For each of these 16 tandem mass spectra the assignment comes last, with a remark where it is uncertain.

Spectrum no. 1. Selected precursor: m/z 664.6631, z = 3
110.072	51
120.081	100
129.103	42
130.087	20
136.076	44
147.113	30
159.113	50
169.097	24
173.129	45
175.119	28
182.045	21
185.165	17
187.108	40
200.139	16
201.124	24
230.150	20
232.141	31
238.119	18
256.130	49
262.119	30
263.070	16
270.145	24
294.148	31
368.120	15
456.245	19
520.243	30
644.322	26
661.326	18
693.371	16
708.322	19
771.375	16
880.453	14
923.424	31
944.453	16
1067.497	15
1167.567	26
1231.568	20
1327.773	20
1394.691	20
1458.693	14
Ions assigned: y(1) +K 147.113, y(2) +M[+15.9949] 294.148, y(4) +PE 520.243, y(6) +TS 708.322, y(8) +HV 944.453, y(11) +DTA 1231.568, y(13) +NL 1458.693, b(2) +VS 187.108, y(1)-H2O 129.103, y(1)-NH3 130.087, y(2)-CH4SO 230.150, y(4)-CH4SO 456.245, y(6)-CH4SO 644.322, y(8)-CH4SO 880.453, y(11)-CH4SO 1167.567, y(13)-CH4SO 1394.691, b(2)-H2O 169.097, b(3)-H2O 256.130, a(2) 159.113, internal SL-CO 173.129, internal SL 201.124, internal FN 262.119, imm(H) 110.072, imm(F) 120.081
Best hit: VSSLFNLDTAHVTSPEM[+15.9949]K
Confidence: 90%

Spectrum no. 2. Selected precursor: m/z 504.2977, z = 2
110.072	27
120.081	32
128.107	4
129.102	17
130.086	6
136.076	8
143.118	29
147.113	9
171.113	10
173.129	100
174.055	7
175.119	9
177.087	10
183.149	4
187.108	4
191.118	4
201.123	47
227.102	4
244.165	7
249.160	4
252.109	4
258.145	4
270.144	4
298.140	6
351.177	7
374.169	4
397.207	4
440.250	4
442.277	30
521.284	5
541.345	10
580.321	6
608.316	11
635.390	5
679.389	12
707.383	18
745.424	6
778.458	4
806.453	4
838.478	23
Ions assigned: y(2) +TG 177.087, b(2) +SL 201.123, b(6) 635.390, y(3)-H2O 258.145, a(2) 173.129, imm(H) 110.072
Best hit: SLLLHAPVTG
Confidence: 90%

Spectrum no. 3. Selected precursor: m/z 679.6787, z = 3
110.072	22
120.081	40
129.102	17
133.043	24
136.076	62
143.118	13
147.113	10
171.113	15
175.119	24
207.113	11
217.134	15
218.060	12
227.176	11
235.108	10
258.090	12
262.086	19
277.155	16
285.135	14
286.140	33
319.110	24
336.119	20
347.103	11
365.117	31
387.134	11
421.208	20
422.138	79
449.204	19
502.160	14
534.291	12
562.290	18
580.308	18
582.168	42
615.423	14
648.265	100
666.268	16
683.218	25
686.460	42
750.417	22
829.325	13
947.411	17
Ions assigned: y(1) +K 147.113, y(5) 648.265, y(8) +GEI 947.411, b(5) 615.423, b(6) +A 686.460, y(1)-H2O 129.102, internal C[+57.0215]GE 347.103, internal PC[+57.0215]E 387.134, internal PC[+57.0215]ED 502.160, imm(F) 120.081, imm(C(cam)) 133.043
Best hit: KFILLAPFC[+57.0215]GEIPC[+57.0215]EDK
Confidence: 90%

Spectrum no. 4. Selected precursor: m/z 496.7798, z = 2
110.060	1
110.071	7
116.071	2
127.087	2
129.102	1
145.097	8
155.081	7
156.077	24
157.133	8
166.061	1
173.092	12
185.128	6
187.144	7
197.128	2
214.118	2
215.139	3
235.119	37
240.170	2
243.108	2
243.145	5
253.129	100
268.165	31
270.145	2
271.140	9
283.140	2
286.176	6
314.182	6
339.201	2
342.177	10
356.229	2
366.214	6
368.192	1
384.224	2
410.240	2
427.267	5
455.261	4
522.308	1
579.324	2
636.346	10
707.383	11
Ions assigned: b(2) +QN 243.108, b(3) +V 342.177, b(4) +L 455.261, a(3) 314.182, a(4) 427.267
Best hit: QNVLYISR
Confidence: 75%

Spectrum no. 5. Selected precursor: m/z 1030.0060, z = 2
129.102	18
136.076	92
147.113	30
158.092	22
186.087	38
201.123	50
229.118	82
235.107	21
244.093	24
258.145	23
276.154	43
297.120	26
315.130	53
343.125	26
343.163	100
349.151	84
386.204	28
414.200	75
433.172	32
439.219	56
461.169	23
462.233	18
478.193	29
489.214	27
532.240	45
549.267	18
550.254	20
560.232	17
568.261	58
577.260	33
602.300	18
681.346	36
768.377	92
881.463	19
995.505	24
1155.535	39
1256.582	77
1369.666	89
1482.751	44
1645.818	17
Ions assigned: y(1) +K 147.113, y(2) +E 276.154, y(3) +Y 439.219, y(4) +E 568.261, y(5) +L 681.346, y(6) +S 768.377, y(7) +I 881.463, y(8) +N 995.505, y(9) +C[+57.0215] 1155.535, y(10) +T 1256.582, y(11) +L 1369.666, y(12) +I 1482.751, y(13) +Y 1645.818, b(2) +VE 229.118, b(3) +N 343.163, b(4) +A 414.200, b(5) +Y 577.260, y(1)-H2O 129.102, y(2)-H2O 258.145, y(4)-H2O 550.254, b(5)-NH3 560.232, a(2) 201.123, a(4) 386.204, a(5) 549.267, internal NA-CO 158.092, internal NA 186.087, internal AY 235.107, internal EN 244.093, internal ENA-H2O 297.120, internal ENA 315.130, internal NAY 349.151, internal NAYI 462.233, internal ENAY 478.193, internal LTC[+57.0215]N 489.214, imm(Y) 136.076
Best hit: VENAYILTC[+57.0215]NISLEYEK
Confidence: 99%

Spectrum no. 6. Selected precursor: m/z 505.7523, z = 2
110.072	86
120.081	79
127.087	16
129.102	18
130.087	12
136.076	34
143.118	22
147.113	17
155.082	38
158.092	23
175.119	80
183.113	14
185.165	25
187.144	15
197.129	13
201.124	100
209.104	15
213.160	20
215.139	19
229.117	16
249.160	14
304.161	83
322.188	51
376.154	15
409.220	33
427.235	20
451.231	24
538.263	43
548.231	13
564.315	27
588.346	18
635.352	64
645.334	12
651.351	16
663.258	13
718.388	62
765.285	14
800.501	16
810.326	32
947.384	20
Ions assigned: y(1) +R 175.119, y(2) +F 322.188, y(3) +E 451.231, y(4) +L 564.315, y(5) +A 635.352, b(2) +DL 229.117, b(3) +M[+15.9949] 376.154, y(1)-NH3 158.092, y(6)-CH4SO 718.388, a(2) 201.124, imm(F) 120.081
Best hit: DLM[+15.9949]ALEFR
Confidence: 99%

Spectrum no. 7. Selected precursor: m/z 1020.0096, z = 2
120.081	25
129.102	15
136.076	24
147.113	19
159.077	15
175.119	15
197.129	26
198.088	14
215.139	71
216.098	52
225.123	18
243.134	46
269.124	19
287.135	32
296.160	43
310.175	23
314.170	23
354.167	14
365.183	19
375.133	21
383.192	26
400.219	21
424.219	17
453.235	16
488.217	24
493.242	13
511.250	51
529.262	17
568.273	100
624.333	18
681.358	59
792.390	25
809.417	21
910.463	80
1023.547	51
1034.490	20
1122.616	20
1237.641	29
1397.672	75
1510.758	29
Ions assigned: y(1) +K 147.113, y(2) +Y 310.175, y(3) +N 424.219, y(4) +S 511.250, y(5) +G 568.273, y(6) +I 681.358, y(7) +Q 809.417, y(8) +T 910.463, y(9) +I 1023.547, y(10) +V 1122.616, y(11) +D 1237.641, y(12) +C[+57.0215] 1397.672, y(13) +I 1510.758, b(2) +EI 243.134, b(3) +A 314.170, b(5) +SQ 529.262, y(1)-H2O 129.102, y(4)-H2O 493.242, y(7)-NH3 792.390, b(2)-H2O 225.123, b(3)-H2O 296.160, b(4)-H2O 383.192, b(6)-H2O 624.333, a(2) 215.139, internal AS 159.077, internal SQ-H2O 198.088, internal SQ 216.098, internal ASQ-H2O 269.124, internal ASQ 287.135, internal C[+57.0215]DV 375.133, internal IASQ 400.219, internal IC[+57.0215]DV 488.217, imm(Y) 136.076
Best hit: EIASQIC[+57.0215]DVITQIGSNYK
Confidence: 99%

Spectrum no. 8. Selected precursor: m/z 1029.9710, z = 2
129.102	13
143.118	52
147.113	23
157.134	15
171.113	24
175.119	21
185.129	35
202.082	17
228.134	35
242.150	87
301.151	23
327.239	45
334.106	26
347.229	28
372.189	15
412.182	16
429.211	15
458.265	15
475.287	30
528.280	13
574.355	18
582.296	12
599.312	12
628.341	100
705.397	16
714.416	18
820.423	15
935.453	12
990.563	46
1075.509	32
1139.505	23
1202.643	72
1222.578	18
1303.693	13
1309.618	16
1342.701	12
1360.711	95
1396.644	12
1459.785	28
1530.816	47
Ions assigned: y(1) +K 147.113, y(3) +SL 347.229, y(4) +Q 475.287, y(5) +V 574.355, y(6) +M 705.397, y(7) +D 820.423, y(8) +D 935.453, y(10) +GM[+15.9949] 1139.505, b(2) +LA 185.129, b(3) +G 242.150, y(1)-H2O 129.102, y(4)-NH3 458.265, y(10)-CH4SO 1075.509, y(11)-CH4SO 1222.578, y(13)-CH4SO 1396.644, a(2) 157.134
Best hit: LAGIEDSSFGM[+15.9949]DDMVQSLK
Confidence: 99%

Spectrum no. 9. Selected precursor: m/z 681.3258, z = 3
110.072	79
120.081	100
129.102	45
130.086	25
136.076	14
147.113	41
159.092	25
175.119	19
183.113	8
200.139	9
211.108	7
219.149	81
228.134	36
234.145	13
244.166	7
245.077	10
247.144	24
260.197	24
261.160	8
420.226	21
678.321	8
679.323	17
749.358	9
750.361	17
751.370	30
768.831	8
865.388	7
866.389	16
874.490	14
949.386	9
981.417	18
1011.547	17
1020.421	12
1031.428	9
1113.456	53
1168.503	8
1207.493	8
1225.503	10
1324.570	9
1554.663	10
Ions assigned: y(1) +K 147.113, y(2) +I 260.197, y(8) 874.490, y(9) +H 1011.547, b(2) +ED 245.077, b(9) 1031.428, b(11) +HG 1225.503, b(12) +V 1324.570, b(14) +TE 1554.663, y(1)-H2O 129.102, y(1)-NH3 130.086, y(13)-NH3++ 751.370, b(11)-H2O 1207.493, b(14)-H2O++ 768.831, imm(H) 110.072, imm(Y) 136.076
Best hit: EDAAHNMYVHGVTEVEIK
Confidence: 90%

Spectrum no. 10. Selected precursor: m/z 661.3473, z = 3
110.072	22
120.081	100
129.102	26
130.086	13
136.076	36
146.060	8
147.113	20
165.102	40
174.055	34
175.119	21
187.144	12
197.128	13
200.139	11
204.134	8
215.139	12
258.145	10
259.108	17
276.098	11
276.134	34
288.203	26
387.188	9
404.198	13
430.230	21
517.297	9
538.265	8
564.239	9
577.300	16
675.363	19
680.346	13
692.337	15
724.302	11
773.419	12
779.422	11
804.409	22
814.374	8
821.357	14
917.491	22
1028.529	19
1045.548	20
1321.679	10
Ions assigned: y(1) +K 147.113, y(2) +G 204.134, y(4) +PE 430.230, y(5) +F 577.300, y(7) +PV 773.419, b(6) 680.346, b(7) +V 779.422, y(1)-H2O 129.102, y(1)-NH3 130.086, imm(H) 110.072, imm(F) 120.081
Best hit: RGHEVTVITTDPVFPEGK
Confidence: 90%

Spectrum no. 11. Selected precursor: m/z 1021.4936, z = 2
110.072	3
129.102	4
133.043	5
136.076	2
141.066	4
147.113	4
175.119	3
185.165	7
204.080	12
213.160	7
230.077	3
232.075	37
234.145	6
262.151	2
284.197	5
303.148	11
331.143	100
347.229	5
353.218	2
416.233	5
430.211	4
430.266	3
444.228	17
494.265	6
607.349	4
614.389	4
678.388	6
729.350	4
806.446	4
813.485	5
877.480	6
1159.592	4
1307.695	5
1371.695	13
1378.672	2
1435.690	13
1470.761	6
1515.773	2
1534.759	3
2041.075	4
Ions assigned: y(1) +K 147.113, y(2) +S 234.145, y(3) +L 347.229, y(6) +SLM 678.388, y(7) +Q 806.446, y(8) +A 877.480, b(2) +C[+57.0215]A 232.075, b(3) +V 331.143, b(4) +I 444.228, y(1)-H2O 129.102, y(13)-CH4SO 1378.672, y(14)-CH4SO 1435.690, y(15)-CH4SO 1534.759, a(1) 133.043, a(2) 204.080, a(3) 303.148, a(4) 416.233, internal VI-CO 185.165, internal VI 213.160, internal AVI 284.197
Best hit: C[+57.0215]AVIVGGM[+15.9949]DM[+15.9949]VAQSLMLSK
Confidence: 98%

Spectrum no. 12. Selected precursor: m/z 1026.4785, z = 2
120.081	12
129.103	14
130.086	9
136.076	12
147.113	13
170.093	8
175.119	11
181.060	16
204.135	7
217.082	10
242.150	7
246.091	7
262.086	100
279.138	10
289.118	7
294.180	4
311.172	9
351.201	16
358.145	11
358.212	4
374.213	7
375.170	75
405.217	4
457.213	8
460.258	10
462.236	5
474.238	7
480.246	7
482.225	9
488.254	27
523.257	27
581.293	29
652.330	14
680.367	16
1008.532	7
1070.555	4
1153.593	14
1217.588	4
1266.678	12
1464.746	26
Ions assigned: y(1) +K 147.113, y(2) +F 294.180, y(3) +G 351.201, y(4) +E 480.246, y(5) +T 581.293, y(6) +V 680.367, y(9) +NYL 1070.555, y(10) +M[+15.9949] 1217.588, b(2) +TD 217.082, y(1)-H2O 129.103, y(1)-NH3 130.086, y(4)-H2O 462.236, y(10)-CH4SO 1153.593, y(11)-CH4SO 1266.678, internal M[+15.9949]LI 374.213, internal NM[+15.9949]L 375.170, internal NM[+15.9949]LI 488.254, imm(F) 120.081, imm(Y) 136.076
Best hit: TDMNM[+15.9949]LIM[+15.9949]NYLVTEGFK
Confidence: 65%
Could also be: TDM[+15.9949]NMLIM[+15.9949]NYLVTEGFK (35%)
The doubt is over which residue is modified.

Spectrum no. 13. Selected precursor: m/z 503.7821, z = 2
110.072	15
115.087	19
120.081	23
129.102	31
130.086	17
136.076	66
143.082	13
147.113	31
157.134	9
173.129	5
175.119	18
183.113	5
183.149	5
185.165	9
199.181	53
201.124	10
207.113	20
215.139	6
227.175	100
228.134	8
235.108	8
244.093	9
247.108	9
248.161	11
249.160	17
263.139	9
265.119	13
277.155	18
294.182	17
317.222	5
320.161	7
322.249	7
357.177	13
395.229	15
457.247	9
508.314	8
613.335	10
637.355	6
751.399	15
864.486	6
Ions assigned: y(1) +K 147.113, y(2) +T 248.161, y(3) +F 395.229, y(4) +I 508.314, y(5) +E 637.355, y(6) +N 751.399, y(7) +L 864.486, b(2) +AA 143.082, y(1)-H2O 129.102, y(1)-NH3 130.086, a(2) 115.087, internal LNE 357.177, imm(F) 120.081
Best hit: AALNEIFTK
Confidence: 99%

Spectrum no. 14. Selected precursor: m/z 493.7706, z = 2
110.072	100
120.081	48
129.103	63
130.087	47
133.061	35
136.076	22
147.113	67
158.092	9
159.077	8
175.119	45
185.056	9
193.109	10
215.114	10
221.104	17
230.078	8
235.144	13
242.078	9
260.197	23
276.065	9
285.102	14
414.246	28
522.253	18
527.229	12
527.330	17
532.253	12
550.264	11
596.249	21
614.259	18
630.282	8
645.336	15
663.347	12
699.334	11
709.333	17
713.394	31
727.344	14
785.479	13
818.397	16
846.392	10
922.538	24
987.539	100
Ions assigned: y(1) +K 147.113, y(2) +I 260.197, b(2) +HM[+15.9949] 285.102, b(4) +EI 527.229, b(5) +S 614.259, b(6) +I 727.344, y(1)-H2O 129.103, y(1)-NH3 130.087, y(7)-CH4SO 785.479, b(2)-CH4SO 221.104, b(5)-CH4SO 550.264, b(5)-H2O 596.249, b(6)-CH4SO 663.347, b(6)-H2O 709.333, imm(H) 110.072
Best hit: HM[+15.9949]EISIIK
Confidence: 99%

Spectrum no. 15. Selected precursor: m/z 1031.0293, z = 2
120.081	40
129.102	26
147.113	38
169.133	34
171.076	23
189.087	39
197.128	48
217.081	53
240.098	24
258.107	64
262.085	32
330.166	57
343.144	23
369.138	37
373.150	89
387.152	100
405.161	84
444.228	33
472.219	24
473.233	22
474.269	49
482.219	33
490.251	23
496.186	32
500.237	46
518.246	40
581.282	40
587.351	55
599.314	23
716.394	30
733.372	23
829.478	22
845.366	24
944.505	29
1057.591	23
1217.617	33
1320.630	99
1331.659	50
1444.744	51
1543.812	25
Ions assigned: y(1) +K 147.113, y(4) +NNV 474.269, y(5) +L 587.351, y(6) +E 716.394, y(7) +L 829.478, y(8) +D 944.505, y(9) +L 1057.591, y(10) +C[+57.0215] 1217.617, y(11) +N 1331.659, y(12) +L 1444.744, y(13) +V 1543.812, b(2) +ST 189.087, b(4) +SE 405.161, b(5) +I 518.246, y(1)-H2O 129.102, b(2)-H2O 171.076, b(3)-H2O 258.107, b(4)-H2O 387.152, b(5)-H2O 500.237, a(5) 490.251, internal SE 217.081, internal SEI 330.166
Best hit: STSEIVLNC[+57.0215]LDLELNNVK
Confidence: 99%

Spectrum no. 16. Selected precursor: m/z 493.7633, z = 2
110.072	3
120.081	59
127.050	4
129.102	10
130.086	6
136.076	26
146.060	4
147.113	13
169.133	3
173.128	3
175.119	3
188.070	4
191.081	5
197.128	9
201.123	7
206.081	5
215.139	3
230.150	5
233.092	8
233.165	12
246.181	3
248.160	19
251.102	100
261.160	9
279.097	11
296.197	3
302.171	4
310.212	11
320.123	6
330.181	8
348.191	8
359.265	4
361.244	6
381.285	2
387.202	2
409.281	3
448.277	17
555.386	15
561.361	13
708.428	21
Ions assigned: y(1) +K 147.113, y(2) +T 248.160, y(3) +L 361.244, y(4) +S 448.277, y(5) +L 561.361, y(6) +F 708.428, b(2) +DY 279.097, y(1)-H2O 129.102, y(1)-NH3 130.086, y(2)-H2O 230.150, a(2) 251.102, internal LS-CO 173.128, internal LT-H2O 197.128, internal LS 201.123, internal LT 215.139, internal FL-CO 233.165, internal FL 261.160, internal SLT 302.171, internal FLS-H2O 330.181, internal FLS 348.191, imm(F) 120.081, imm(Y) 136.076
Best hit: DYFLSLTK
Confidence: 99%

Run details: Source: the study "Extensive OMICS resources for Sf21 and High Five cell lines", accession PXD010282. The study covers Spodoptera frugiperda and Trichoplusia ni. The protein sample was treated with trypsin for digestion. Fragments with a clear isotope pattern were recalculated as singly charged ions.